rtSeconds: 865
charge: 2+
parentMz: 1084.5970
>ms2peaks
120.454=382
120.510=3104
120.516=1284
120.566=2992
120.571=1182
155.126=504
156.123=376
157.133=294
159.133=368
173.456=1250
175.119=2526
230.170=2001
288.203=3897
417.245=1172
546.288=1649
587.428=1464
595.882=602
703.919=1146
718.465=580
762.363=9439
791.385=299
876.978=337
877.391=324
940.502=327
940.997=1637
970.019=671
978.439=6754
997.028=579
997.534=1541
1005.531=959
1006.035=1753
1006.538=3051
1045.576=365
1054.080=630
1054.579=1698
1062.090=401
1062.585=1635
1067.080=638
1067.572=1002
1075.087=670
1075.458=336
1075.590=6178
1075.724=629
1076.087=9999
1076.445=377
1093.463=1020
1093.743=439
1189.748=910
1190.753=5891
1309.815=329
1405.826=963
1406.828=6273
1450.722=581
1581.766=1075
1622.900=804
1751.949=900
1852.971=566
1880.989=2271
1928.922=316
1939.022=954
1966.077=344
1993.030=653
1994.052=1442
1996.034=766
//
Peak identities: 175.12 = y1+, 288.20 = y2+, 417.25 = y3+, 546.29 = y4+, 762.36 = y6+, 877.39 = y7+, 978.44 = y8+, 1093.46 = y9+, 1450.72 = y10+, 1581.77 = y11+, 791.39 = y11++, 587.43 = b1+, 718.47 = b2+, 1075.72 = b3+, 1190.75 = b4+, 1406.83 = b6+, 703.92 = b6++, 1622.90 = b8+, 1751.95 = b9+, 1880.99 = b10+, 941.00 = b10++, 997.53 = b11++, 1075.46 = y9-H2O+, 1076.45 = y9-NH3+, 1075.59 = precursor-H2O++, 1076.09 = precursor-NH3++, 230.17 = tag ion
Shortlist: {"[+229.1629]-K[+229.1629]MK[+229.1629]DTDSEEEIR": "99%"}
Elemental formula: C83[13C]12H161N20[15N]3O31S
Theoretical neutral mass: 2167.1763 Da
Matched intensity: 67%
Cleavages seen: 10 of 11
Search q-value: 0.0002
Source protein: Calmodulin-1 (CALM1, P0DP23)
Position in protein: 76-87
Protein's organism: Homo sapiens
Precursor neutral mass: 2167.179 Da
Order not shown by the fragments: S7-E8

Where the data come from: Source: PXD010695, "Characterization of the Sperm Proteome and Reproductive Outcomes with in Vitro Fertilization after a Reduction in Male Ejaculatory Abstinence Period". organism=Homo sapiens. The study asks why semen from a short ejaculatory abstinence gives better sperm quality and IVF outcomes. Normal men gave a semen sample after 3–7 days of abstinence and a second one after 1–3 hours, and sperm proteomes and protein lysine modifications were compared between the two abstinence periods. Conditions of this sample: material: sperm from semen; clinical group: normal. The digest was prepared with trypsin. The spectra come from Orbitrap Fusion, and fragmentation was by HCD.